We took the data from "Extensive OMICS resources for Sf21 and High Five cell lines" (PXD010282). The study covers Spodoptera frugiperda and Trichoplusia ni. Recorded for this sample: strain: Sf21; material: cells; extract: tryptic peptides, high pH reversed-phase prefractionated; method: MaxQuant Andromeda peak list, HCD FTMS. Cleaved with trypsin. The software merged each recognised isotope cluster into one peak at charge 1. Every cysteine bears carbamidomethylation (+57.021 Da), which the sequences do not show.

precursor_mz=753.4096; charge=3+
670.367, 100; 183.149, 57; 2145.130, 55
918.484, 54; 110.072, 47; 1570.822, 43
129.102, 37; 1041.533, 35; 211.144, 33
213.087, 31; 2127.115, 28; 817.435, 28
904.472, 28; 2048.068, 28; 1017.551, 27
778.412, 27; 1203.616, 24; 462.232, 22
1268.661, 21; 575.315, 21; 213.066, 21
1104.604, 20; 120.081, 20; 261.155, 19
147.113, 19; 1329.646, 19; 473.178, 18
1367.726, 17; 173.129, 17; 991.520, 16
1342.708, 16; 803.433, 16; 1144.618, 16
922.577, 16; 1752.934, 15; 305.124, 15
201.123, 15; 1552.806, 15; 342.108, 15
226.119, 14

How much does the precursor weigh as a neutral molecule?
2257.207 Da, the result of (m/z minus 1.00728) times 3.

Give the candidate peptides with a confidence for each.
IPPDINQLVNLHTLDISNNK
How sure: near certain
Not ruled out: none

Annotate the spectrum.
110.072 = imm. H, 129.102 = y1-18, 147.113 = y1, 173.129 = internal IS-28, 183.149 = a2, 201.123 = internal IS, 211.144 = b2, 213.087 = internal PD, 261.155 = y2, 462.232 = y4, 575.315 = y5, 778.412 = b7, 803.433 = y7, 904.472 = y8, 1041.533 = y9, 1104.604 = b10, 1268.661 = y11, 1367.726 = y12, 2048.068 = y18, 2127.115 = y19-18, 2145.130 = y19

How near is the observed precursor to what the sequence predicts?
The calculated value is m/z 753.4095, and the resulting error is +0.1 ppm.

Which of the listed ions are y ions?
y1, y2, y4, y5, y7, y8, y9, y11, y12, y18 and y19.